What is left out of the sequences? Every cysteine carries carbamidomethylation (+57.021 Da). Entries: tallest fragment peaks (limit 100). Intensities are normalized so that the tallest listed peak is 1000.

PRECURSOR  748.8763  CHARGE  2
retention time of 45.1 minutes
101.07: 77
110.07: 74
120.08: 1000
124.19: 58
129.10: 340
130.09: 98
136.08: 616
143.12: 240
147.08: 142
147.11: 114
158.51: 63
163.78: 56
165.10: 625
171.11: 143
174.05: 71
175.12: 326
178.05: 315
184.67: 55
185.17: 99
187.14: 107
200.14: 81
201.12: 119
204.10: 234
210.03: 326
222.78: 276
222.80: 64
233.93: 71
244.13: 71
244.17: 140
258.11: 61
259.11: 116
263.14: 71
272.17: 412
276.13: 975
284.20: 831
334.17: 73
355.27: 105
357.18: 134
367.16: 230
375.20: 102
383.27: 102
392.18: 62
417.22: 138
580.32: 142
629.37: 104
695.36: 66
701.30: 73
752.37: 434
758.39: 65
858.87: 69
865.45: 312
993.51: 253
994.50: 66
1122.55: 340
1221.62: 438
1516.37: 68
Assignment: FQVEQIGDNKYR
Confidence: near certain, 99%
Modifications: none; Chemical formula: C66H101N19O21; Calculated monoisotopic mass: 1495.7419 Da; Error: -2.6 ppm; Explained intensity: 49%; Bond coverage: 8 of 11; Taxon: Homo sapiens; Observed mass: 1495.738 Da
Fragment assignments: [(120.08, "immonium F"), (276.13, "b_2"), (136.08, "immonium Y"), (1221.62, "y_10"), (752.37, "y_6"), (1122.55, "y_9"), (175.12, "y_1"), (865.45, "y_7"), (993.51, "y_8"), (143.12, "int. IG-CO"), (171.11, "int. IG"), (580.32, "y_4"), (357.18, "int. QVE"), (259.11, "b_2-NH3"), (375.20, "b_3"), (101.07, "immonium Q"), (695.36, "y_5"), (258.11, "int. EQ")]

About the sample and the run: The sample comes from Homo sapiens. Experimental condition: material: colon tissue; method: LC-MS/MS, Q Exactive HF. Cleavage enzyme: trypsin. These are HCD spectra.